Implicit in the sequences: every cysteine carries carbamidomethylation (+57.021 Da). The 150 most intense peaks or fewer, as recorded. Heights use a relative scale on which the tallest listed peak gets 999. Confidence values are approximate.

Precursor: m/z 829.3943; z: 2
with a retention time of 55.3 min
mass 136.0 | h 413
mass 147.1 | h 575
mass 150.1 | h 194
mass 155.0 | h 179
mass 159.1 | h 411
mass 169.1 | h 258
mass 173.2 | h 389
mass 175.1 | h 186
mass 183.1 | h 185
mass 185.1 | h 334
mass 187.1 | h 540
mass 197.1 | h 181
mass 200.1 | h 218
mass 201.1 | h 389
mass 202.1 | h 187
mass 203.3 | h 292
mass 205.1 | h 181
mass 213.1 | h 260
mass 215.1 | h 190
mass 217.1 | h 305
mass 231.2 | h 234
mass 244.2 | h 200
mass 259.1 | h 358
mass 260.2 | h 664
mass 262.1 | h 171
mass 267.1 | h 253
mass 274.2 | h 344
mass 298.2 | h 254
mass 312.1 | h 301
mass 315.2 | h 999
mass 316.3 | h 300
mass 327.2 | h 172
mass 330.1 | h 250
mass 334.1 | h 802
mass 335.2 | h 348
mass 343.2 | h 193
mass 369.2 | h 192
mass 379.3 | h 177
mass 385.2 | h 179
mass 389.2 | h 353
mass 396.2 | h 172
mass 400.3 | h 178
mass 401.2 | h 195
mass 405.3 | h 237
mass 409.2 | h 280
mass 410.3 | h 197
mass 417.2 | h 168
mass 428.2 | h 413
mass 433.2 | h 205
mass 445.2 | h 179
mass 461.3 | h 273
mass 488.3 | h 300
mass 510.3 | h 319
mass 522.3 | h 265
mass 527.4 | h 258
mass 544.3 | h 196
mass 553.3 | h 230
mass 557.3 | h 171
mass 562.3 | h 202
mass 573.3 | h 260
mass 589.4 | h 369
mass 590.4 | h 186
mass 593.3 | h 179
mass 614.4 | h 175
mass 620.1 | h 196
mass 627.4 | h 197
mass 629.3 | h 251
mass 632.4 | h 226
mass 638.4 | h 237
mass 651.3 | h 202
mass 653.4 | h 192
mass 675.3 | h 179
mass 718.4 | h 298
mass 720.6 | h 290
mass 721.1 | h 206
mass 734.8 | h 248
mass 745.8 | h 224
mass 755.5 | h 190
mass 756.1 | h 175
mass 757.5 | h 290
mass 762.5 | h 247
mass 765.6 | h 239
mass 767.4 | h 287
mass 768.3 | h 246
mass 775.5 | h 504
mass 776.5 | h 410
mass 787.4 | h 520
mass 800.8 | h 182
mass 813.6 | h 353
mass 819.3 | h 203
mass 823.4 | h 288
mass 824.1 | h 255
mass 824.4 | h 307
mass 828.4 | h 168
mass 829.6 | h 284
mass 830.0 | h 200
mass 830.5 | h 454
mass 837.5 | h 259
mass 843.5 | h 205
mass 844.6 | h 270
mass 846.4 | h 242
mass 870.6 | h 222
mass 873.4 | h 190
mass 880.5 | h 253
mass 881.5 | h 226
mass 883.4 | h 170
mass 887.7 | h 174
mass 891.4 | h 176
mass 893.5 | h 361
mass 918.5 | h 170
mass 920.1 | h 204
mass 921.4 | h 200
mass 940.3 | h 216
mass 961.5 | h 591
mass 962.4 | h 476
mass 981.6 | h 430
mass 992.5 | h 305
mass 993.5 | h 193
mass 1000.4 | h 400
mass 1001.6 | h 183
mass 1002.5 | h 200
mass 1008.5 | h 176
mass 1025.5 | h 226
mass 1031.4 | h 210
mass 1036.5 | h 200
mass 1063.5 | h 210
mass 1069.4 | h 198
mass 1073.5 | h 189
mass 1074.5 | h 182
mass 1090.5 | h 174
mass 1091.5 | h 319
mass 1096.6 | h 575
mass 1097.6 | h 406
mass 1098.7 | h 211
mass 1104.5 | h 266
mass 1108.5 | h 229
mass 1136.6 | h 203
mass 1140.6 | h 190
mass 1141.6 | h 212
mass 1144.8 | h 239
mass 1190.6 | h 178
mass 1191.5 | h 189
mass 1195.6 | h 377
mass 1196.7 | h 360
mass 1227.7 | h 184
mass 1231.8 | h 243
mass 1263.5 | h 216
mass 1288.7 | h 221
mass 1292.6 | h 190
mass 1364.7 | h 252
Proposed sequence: [Acetyl]-SFGEVDTLNMLFDK, 90%
PTMs: acetylation on the N-terminus | Calculated mass: 1656.7705 Da | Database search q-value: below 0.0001
Peak labels:
147.1: y1
262.1: y2
409.2: y3
522.3: y4
653.4: y5
767.4: y6
880.5: y7
981.6: y8
1096.6: y9
1195.6: y10
334.1: b3
562.3: b5
891.4: b8
1136.6: b10
244.2: y2-H2O
1364.7: y12-NH3
259.1: b2-H2O
445.2: b4-H2O
544.3: b5-H2O
873.4: b8-H2O
1097.6: y9 iso1

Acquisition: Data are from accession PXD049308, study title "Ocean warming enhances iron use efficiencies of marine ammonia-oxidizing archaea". The sample is from Nitrosopumilus maritimus SCM1. Recorded for this sample: strain: SCM1; material: whole cells; medium: trace metal clean medium with 1 mM ammonia. Digestion was done with trypsin. Recorded on Orbitrap Fusion. Fragment m/z values are accurate only to about 0.5.